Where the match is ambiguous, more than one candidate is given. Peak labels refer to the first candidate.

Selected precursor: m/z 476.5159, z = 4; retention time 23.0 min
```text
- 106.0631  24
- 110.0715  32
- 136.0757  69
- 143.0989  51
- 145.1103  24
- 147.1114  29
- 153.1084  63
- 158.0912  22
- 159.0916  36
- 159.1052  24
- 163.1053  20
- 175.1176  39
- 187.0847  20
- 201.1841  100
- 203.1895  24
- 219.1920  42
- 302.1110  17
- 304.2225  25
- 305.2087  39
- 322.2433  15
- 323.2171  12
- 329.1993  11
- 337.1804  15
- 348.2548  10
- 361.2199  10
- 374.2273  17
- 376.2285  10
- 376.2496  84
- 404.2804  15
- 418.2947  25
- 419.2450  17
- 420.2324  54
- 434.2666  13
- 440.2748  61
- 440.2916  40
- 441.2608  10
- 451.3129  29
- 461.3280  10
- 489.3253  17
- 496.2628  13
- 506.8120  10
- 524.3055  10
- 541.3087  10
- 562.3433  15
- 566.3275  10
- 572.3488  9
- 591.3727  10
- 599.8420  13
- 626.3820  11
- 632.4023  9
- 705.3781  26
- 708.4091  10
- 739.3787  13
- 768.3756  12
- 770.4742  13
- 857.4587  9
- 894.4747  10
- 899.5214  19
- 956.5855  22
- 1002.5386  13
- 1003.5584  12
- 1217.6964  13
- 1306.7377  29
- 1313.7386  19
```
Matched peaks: 175.1176 = y1, 770.4742 = y3, 899.5214 = y4, 506.8120 = y5^2+, 599.8420 = y6^2+, 1313.7386 = y7, 420.2324 = b1, 705.3781 = b4, 158.0912 = y1-NH3, 441.2608 = y4-H2O^2+, 562.3433 = a3, 136.0757 = imm. Y, 159.0916 = imm. W, 305.2087 = tag ion
Peptide candidates:
1. [+304.2054]-DGIDWIEYK[+304.2054]R	very high
PTMs: an iTRAQ 8-plex tag on the N-terminus and an iTRAQ 8-plex tag on K9
Molecular formula: C73[13C]14H135N21[15N]2O24
Calculated mass: 1902.0461 Da
Matched intensity: 25%
Bond coverage: 7 of 9
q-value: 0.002
Source protein: Ferredoxin--NADP reductase, chloroplastic (Ahy_A01g003976, A0A445EUV7)
Precursor neutral mass: 1902.034 Da

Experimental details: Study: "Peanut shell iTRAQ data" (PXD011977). Organism(s): Arachis hypogaea. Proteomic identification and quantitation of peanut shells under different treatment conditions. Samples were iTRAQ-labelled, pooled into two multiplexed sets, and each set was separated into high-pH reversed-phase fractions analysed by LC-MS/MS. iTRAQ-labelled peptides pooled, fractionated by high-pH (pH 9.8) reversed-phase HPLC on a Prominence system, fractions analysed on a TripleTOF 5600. Sample conditions: run type: fraction series; material: shell; extract: high-pH reversed-phase peptide fraction; itraq channels: mixed treatment conditions. Protease for the digest: trypsin. Data acquired on TripleTOF 5600.